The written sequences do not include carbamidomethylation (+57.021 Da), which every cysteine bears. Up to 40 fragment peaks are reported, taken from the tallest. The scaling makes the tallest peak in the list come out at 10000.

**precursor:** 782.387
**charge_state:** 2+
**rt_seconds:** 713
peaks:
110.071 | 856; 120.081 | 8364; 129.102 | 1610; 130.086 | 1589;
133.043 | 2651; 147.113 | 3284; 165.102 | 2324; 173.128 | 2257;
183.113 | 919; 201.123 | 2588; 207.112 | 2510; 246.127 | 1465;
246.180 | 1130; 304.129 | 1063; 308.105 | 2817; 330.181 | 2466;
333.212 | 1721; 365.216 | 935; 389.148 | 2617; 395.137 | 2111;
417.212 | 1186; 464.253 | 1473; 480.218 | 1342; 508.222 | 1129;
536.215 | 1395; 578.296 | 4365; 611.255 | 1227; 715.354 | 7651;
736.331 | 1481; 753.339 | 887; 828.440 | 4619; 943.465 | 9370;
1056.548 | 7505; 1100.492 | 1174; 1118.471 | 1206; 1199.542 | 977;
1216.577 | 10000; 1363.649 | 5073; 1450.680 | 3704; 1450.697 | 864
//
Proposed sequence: ISFCLDIHNMSVK [0.99]
Modified residues: only the fixed ones
Share of listed intensity explained: 87%
Cleavages seen: 12 of 12
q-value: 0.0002
Explained peaks:
* 110.071 = imm H
* 120.081 = imm F
* 129.102 = y1-H2O
* 130.086 = y1-NH3
* 133.043 = imm C(cam)
* 147.113 = y1
* 173.128 = a2
* 183.113 = b2-H2O
* 201.123 = b2
* 246.180 = y2
* 308.105 = int. FC
* 330.181 = b3-H2O
* 333.212 = y3
* 389.148 = int. CLD
* 395.137 = int. SFC
* 464.253 = y4
* 480.218 = int. DIHN
* 508.222 = b4
* 536.215 = int. FCLD
* 578.296 = y5
* 715.354 = y6
* 736.331 = b6
* 828.440 = y7
* 943.465 = y8
* 1056.548 = y9
* 1199.542 = y10-NH3
* 1216.577 = y10
* 1363.649 = y11
* 1450.680 = y12

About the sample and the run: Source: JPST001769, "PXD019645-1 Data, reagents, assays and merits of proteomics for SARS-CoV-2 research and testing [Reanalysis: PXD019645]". Proteolysis was carried out with trypsin. Source instrument: Orbitrap Fusion Lumos.